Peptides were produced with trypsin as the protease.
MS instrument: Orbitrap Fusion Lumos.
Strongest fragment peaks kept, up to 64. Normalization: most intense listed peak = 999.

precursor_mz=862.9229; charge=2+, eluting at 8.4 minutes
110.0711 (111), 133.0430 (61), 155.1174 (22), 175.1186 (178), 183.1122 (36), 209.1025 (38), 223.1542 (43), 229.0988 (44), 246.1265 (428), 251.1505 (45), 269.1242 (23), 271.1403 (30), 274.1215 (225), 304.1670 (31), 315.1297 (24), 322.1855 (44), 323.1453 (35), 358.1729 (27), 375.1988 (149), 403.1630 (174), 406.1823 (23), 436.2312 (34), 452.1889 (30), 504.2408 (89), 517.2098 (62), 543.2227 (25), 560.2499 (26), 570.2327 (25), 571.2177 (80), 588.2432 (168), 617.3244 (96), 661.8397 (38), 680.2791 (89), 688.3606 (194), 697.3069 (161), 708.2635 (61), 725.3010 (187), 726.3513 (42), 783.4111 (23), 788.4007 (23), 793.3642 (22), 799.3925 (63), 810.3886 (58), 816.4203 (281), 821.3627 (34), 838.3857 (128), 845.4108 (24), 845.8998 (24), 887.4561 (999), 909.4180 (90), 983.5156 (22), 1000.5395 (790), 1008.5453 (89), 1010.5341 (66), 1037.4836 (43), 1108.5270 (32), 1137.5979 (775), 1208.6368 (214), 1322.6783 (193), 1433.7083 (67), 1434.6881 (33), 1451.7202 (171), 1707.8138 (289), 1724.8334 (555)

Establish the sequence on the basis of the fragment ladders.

The neutral mass is 1723.831 Da for the 2+ precursor at m/z 862.9229.

From the C-terminus, the y series, with water plus one proton (19.018) as its origin:
y1 175.1186: +156.1008 = R
y3 375.1988: +200.0802 = a gap that could be A + E
y4 504.2408: +129.0420 = E
y5 617.3244: +113.0836 = L/I
y6 688.3606: +71.0362 = A
y7 816.4203: +128.0597 = Q
y8 887.4561: +71.0358 = A
y9 1000.5395: +113.0834 = L/I
y10 1137.5979: +137.0584 = H
y11 1208.6368: +71.0389 = A
y12 1322.6783: +114.0415 = N
y13 1451.7202: +129.0419 = E
The gap from the last y ion to the whole peptide (MH+) is 273.12, which corresponds to a gap that could be C(+57.02) + L/I, or S + W

Starting from a proton (1.007), the b series reads from the N-terminus:
b2 274.1215: +273.1142 = a gap that could be C(+57.02) + L/I, or S + W
b3 403.1630: +129.0415 = E
b4 517.2098: +114.0468 = N
b5 588.2432: +71.0334 = A
b6 725.3010: +137.0578 = H
b7 838.3857: +113.0847 = L/I
b8 909.4180: +71.0323 = A
b9 1037.4836: +128.0656 = Q
b10 1108.5270: +71.0434 = A

These singly charged ions give only part of the sequence: <273.1142>ENAHLAQALE<200.0802>R. L stands for leucine or isoleucine, which have the same mass.

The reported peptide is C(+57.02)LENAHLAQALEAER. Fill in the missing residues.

273.1142 Da is C(+57.02)L, whose residues add up to 273.115.
200.0802 Da is AE, whose residues add up to 200.080.
Its calculated mass is 1723.831 Da, and the precursor gives 1723.831.

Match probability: 0.99
Fragment assignments: 175.1186 is y1+; 375.1988 is y3+; 504.2408 is y4+; 617.3244 is y5+; 688.3606 is y6+; 816.4203 is y7+; 887.4561 is y8+; 1000.5395 is y9+; 1137.5979 is y10+; 1208.6368 is y11+; 1322.6783 is y12+; 661.8397 is y12++; 1451.7202 is y13+; 274.1215 is b2+; 403.1630 is b3+; 517.2098 is b4+; 588.2432 is b5+; 725.3010 is b6+; 838.3857 is b7+; 909.4180 is b8+; 1037.4836 is b9+; 1108.5270 is b10+; 358.1729 is y3-NH3+; 799.3925 is y7-NH3+; 983.5156 is y9-NH3+; 1433.7083 is y13-H2O+; 1434.6881 is y13-NH3+; 570.2327 is b5-H2O+; 571.2177 is b5-NH3+; 821.3627 is b7-NH3+; 133.0430 is a1+; 246.1265 is a2+; 560.2499 is a5+; 697.3069 is a6+; 810.3886 is a7+; 1724.8334 is p+; 209.1025 is int AH; 223.1542 is int HL-CO; 251.1505 is int HL; 271.1403 is int AQA; 315.1297 is int ENA; 322.1855 is int AHL; 323.1453 is int NAH; 436.2312 is int NAHL; 452.1889 is int ENAH; 110.0711 is H immonium